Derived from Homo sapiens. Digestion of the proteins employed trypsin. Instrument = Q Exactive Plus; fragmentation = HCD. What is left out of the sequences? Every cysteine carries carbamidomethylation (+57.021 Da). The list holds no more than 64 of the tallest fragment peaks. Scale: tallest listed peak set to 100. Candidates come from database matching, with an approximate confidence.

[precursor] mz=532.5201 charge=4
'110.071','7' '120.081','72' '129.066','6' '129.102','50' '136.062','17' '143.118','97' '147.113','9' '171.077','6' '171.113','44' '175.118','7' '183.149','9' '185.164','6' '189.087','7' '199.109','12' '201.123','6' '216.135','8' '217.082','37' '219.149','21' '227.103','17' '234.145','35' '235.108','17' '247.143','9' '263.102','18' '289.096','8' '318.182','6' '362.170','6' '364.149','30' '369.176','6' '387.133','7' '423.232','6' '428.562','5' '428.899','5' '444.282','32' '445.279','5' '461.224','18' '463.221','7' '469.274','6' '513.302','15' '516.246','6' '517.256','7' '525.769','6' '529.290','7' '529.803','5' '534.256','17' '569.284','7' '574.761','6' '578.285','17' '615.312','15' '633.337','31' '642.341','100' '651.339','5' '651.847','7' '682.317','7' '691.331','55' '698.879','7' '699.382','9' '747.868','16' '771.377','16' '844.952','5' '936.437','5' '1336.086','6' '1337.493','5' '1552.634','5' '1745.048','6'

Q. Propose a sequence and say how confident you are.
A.
#1 AVTDFVIPECQKKS[Phospho]PISK, probability 0.99

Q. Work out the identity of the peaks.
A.
ion	m/z
imm F	120.081
y1-H2O	129.102
a2	143.118
y1	147.113
b2	171.113
int(TD-CO)	189.087
int(PE-CO)	199.109
int(VT)	201.123
y2-H2O	216.135
int(TD)	217.082
int(FV-CO)	219.149
int(PE)	227.103
y2	234.145
int(DF-CO)	235.108
int(FV)	247.143
int(DF)	263.102
int(CQ)	289.096
int(DFV)	362.170
int(TDF)	364.149
b4-H2O	369.176
int(PEC)	387.133
y4	444.282
y11³⁺	461.224
int(VTDF)	463.221
y5-H3PO4	513.302
b5-H2O	516.246
y9-H3PO4²⁺	529.290
b5	534.256
y9-H2O²⁺	569.284
y9²⁺	578.285
b6-H2O	615.312
y11-H3PO4²⁺	642.341
y11²⁺	691.331
y12-H3PO4²⁺	698.879
y12-H3PO4²⁺ iso1	699.382
y12²⁺	747.868
int(PECQKK)	771.377

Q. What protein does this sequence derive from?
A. Mis18-binding protein 1 (MIS18BP1, Q6P0N0), residues 677 to 694.